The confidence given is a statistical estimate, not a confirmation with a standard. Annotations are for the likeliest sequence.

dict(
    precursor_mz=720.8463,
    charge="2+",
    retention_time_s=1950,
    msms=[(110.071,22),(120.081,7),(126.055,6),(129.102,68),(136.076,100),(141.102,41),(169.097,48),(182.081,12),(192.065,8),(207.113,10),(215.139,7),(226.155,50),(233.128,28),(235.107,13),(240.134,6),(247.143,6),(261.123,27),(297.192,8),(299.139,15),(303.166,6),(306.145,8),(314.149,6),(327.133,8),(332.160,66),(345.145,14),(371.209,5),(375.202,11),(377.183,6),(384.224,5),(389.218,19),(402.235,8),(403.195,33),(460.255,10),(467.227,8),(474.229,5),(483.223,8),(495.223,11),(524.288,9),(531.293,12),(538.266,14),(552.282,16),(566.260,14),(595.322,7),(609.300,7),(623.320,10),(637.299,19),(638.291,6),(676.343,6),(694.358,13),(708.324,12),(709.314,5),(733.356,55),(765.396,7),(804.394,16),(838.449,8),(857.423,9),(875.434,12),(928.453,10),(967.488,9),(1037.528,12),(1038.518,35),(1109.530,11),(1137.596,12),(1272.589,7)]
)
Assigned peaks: y1 +Y 182.081; y2 +Y 345.145; y5 +PKY 733.356; y6 +A 804.394; y7 +A 875.434; y9 +AY 1109.530; y10 +Y 1272.589; b2 +AP 169.097; b3 +Y 332.160; b4 +A 403.195; b5 +Y 566.260; b6 +A 637.299; y2-H2O 327.133; b3-H2O 314.149; a2 141.102; a4 375.202; a5 538.266; a6 609.300; int(YA-CO) 207.113; int(PK) 226.155; int(PY-CO) 233.128; int(YA) 235.107; int(AAP) 240.134; int(PY) 261.123; int(APK) 297.192; int(AYA) 306.145; int(AYAA) 377.183; int(PKY) 389.218; int(APKY) 460.255; int(PYAY) 495.223; int(PKYY) 552.282; Imm-Y 136.076
Potential peptides:
1. APYAYAAPKYYY	confident, 99%
Modified residues: none; Molecular formula: C73H93N13O18; Calculated monoisotopic mass: 1439.6762 Da; Precursor error: +1.3 ppm; Explained intensity: 66%; Bond coverage: 8 of 11; Protein: Adhesive plaque matrix protein-like (LOC103514031, A0A1S4EHC4); Position in protein: 478-489; Protein's organism: Diaphorina citri; Residues the ladder does not order: A1-P2, P8-Y10

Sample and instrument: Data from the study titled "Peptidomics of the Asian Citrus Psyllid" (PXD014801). The specimen is from Diaphorina citri. No digest: the peptides were measured without adding a protease. Instrument = Orbitrap Fusion Lumos.